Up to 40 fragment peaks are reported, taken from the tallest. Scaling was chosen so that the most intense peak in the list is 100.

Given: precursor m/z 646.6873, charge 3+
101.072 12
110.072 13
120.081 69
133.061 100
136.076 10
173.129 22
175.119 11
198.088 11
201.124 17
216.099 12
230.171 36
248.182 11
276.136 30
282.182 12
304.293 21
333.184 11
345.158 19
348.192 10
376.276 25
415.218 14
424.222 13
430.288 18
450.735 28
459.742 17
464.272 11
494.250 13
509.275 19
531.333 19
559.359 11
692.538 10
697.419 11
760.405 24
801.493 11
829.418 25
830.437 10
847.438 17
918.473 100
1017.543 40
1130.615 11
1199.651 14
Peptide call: (+229.16)-SITNDSAVLSLFQSIN (firm, 99%)
Molecular formula: C82[13C]4H141N20[15N]O29; Theoretical neutral mass: 1937.0309 Da; Precursor mass error: +4.7 ppm; Intensity explained: 62%; Bonds covered: 7 of 15; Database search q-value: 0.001; Source protein: Hepatocyte growth factor-regulated tyrosine kinase substrate (Hgs, Q9JJ50); Taxon: Rattus norvegicus; Measured neutral mass: 1937.040 Da; Specificity: one end was not made by the enzyme
Peak identities: imm(Q) = 101.072, imm(F) = 120.081, y1 = 133.061, LS-CO internal = 173.129, TN-H2O internal = 198.088, LS internal = 201.124, TN internal = 216.099, cleaved tag = 230.171, FQ internal = 276.136, SLF internal = 348.192, b2 = 430.288, b3 = 531.333, b5 = 760.405, b6 = 847.438, b7 = 918.473, b8 = 1017.543, b10-H2O = 1199.651

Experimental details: organism=Rattus norvegicus. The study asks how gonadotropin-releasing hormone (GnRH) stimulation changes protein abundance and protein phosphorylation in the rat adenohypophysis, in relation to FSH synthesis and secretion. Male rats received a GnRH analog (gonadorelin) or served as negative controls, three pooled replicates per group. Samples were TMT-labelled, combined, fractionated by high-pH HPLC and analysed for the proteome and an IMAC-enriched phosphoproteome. Recorded for this sample: material: adenohypophysis; multiplexed conditions: negative control and GnRH (gonadorelin) treated. Digestion enzyme: trypsin. Spectra were acquired by HCD fragmentation; the instrument was Q Exactive HF.